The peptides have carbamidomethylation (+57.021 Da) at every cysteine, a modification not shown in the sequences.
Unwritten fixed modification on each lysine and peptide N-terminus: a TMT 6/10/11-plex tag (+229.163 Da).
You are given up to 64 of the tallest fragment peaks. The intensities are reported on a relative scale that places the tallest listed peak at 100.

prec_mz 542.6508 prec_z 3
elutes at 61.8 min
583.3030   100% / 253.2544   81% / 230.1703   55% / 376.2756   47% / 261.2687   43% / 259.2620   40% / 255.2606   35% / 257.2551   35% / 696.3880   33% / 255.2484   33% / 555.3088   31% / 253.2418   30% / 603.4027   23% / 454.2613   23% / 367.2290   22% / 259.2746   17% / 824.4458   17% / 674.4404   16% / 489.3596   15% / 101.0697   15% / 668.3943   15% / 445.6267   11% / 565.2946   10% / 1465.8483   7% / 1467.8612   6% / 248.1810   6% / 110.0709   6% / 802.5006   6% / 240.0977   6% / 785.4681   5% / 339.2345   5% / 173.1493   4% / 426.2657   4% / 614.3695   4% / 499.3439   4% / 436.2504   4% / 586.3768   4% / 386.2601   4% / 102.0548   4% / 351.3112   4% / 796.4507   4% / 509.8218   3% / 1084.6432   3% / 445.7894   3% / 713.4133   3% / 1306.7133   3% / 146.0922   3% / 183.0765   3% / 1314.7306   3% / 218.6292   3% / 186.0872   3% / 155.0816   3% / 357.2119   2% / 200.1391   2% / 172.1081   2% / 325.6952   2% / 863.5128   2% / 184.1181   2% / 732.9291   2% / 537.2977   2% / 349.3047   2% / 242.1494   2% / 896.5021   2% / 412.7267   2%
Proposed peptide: HSEIQQANIK (0.99)
PTMs: only the fixed ones
Chemical formula: C65[13C]8H122N18[15N]2O21
Calculated monoisotopic mass: 1624.9302 Da
Error: +0.2 ppm
Bonds covered: 9 of 9
Precursor neutral mass: 1624.931 Da
Order not shown by the fragments: none
Interpreted peaks:
376.28: y_1
489.36: y_2
603.40: y_3
674.44: y_4
802.50: y_5
367.23: b_1
184.12: b_1++
454.26: b_2
583.30: b_3
696.39: b_4
824.45: b_5
412.73: b_5++
586.38: y_3-NH3
785.47: y_5-NH3
436.25: b_2-H2O
218.63: b_2-H2O++
565.29: b_3-H2O
339.23: a_1
426.27: a_2
555.31: a_3
668.39: a_4
796.45: a_5
186.09: int. AN
242.15: int. IQ
101.07: Q immonium
102.05: E immonium
110.07: H immonium
230.17: tag ion

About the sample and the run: Organism of origin: Mytilus galloprovincialis. Recorded for this sample: material: oocytes; multiplexed conditions: seawater control, DMSO 1.5 M, ethylene glycol 1.5 M, each cryoprotectant with flash freezing or monitored slow freezing; fraction: 4. The peptides result from digestion with trypsin. Acquired on LTQ Orbitrap Elite.